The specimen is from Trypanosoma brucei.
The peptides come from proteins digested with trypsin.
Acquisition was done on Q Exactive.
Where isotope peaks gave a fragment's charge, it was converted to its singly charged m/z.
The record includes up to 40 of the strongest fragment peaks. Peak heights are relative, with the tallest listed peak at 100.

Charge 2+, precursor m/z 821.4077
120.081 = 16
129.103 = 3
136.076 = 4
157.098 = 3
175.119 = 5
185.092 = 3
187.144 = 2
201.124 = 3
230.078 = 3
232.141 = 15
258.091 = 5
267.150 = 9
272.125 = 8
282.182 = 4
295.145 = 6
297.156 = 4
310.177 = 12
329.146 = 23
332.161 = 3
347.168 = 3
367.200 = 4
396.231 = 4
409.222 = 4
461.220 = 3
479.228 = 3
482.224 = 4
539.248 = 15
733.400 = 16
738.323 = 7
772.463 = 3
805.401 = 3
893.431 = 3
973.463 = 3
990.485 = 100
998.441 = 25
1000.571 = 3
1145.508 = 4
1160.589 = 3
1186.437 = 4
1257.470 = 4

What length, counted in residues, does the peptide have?
15 residues.

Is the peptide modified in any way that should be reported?
Yes. To report: cyclisation to pyroglutamate on the N-terminus and carbamidomethylation on C9.

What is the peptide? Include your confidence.
(pyro)-QVVGDGLPC(cam)PNLSFR 99%

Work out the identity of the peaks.
y1+ 175.119
y3+ 409.222
y6+ 733.400
y7+ 893.431
y8+ 990.485
y10+ 1160.589
b3+ 310.177
b4+ 367.200
b5+ 482.224
b6+ 539.248
y8-NH3+ 973.463
a3+ 282.182
int(VG-CO) 129.103
int(VG) 157.098
int(LS) 201.124
int(GDG) 230.078
int(PC(cam)) 258.091
int(VGD) 272.125
int(VGDG) 329.146
immonium F 120.081

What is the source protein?
C2 domain-containing protein (Tb11.02.1980, Q385X5), residues 145 to 159.